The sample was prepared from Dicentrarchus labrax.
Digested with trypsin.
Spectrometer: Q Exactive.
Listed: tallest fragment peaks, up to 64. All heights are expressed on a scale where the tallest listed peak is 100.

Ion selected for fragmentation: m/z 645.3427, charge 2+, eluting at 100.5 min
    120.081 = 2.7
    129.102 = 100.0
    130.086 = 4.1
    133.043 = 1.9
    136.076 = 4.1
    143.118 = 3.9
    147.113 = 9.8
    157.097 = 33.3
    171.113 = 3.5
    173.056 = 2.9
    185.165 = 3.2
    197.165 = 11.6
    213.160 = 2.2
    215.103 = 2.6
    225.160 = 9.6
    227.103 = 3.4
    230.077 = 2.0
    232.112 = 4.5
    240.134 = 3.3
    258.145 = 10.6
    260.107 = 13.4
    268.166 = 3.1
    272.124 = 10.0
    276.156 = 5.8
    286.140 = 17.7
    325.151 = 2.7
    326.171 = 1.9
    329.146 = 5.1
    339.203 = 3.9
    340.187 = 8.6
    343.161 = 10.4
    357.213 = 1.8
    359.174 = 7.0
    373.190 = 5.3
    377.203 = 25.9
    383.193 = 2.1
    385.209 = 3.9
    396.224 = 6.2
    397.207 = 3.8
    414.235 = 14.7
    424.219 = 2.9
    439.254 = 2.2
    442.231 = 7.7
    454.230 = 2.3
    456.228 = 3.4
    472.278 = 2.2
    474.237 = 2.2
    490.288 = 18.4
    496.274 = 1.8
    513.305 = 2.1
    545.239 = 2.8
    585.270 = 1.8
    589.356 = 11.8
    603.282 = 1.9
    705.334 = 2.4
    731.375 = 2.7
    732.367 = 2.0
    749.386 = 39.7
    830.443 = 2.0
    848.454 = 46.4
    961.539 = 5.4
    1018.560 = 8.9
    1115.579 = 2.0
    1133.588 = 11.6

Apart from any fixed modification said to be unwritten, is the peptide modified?
Yes; carbamidomethylation on C7.

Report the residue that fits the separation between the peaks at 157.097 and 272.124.
The difference is 115.027, which corresponds to aspartate (D), residue mass 115.027.

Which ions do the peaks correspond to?
147.113 = y1, 276.156 = y2, 377.203 = y3, 490.288 = y4, 589.356 = y5, 749.386 = y6, 848.454 = y7, 961.539 = y8, 1018.560 = y9, 1133.588 = y10, 157.097 = b2, 272.124 = b3, 329.146 = b4, 442.231 = b5, 130.086 = y1-NH3, 258.145 = y2-H2O, 472.278 = y4-H2O, 731.375 = y6-H2O, 732.367 = y6-NH3, 830.443 = y7-H2O, 1115.579 = y10-H2O, 424.219 = b5-H2O, 129.102 = a2, 414.235 = a5, 143.118 = GL-CO internal, 171.113 = GL internal, 173.056 = DG internal, 185.165 = LV-CO internal, 213.160 = LV internal, 215.103 = VD internal, 232.112 = VC(cam)-CO internal, 260.107 = VC(cam) internal, 286.140 = DGL internal, 359.174 = VC(cam)V internal, 373.190 = LVC(cam) internal, 385.209 = VDGL internal, 474.237 = C(cam)VLT internal, 133.043 = C(cam) immonium

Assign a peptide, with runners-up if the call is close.
  GVDGLVC(cam)VLTEK | 99%

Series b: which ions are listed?
b2, b3, b4 and b5.

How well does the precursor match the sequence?
Theoretical m/z 645.3421; mass error +0.9 ppm.

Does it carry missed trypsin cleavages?
The peptide contains none.

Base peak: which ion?
The ion at m/z 129.102 is a2, corresponding to the first 2 residues (GV), charge 1+, minus CO.